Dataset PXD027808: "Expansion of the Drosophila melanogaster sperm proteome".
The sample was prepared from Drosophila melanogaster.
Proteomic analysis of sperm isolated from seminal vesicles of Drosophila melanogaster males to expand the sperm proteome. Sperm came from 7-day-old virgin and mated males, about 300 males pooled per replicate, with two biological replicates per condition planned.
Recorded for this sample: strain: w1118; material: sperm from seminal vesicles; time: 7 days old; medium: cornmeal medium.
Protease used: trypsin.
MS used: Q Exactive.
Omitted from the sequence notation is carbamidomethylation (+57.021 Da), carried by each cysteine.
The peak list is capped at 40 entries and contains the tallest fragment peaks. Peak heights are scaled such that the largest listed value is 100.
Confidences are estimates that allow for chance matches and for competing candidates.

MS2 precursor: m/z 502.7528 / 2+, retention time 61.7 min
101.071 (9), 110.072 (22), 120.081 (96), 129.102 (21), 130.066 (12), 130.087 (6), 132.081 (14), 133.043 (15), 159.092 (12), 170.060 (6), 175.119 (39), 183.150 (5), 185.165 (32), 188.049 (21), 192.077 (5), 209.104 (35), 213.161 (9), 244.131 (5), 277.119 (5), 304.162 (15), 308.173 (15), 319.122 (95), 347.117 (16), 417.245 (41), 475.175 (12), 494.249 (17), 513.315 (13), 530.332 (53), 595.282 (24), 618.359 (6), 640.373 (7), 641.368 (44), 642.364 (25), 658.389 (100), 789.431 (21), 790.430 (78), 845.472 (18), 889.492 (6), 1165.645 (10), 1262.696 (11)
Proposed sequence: CWQILER
Confidence in the match: high, 99%
Molecular formula: C44H69N13O12S; Monoisotopic mass: 1003.4909 Da; Matched intensity: 46%; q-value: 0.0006; Source protein: Uncharacterized protein, isoform B (Dmel\CG9313, A0A0B4LG18); Observed mass: 1003.491 Da; Residues whose order the peaks leave open: C1-W2
Ions assigned: y(1) 175.119, y(2) 304.162, y(3) 417.245, y(4) 530.332, y(5) 658.389, b(2) 347.117, b(3) 475.175, y(5)-H2O 640.373, y(5)-NH3 641.368, a(1) 133.043, a(2) 319.122, imm. Q 101.071, imm. W 159.092
Probably mixed in: AHVTADFPAGHGPKPLFNK (4+, m/z 501.76): b(2) 209.104, b(3) 308.173, b(6) 595.282, y(5) 618.359, y(11) 1165.645, y(12) 1262.696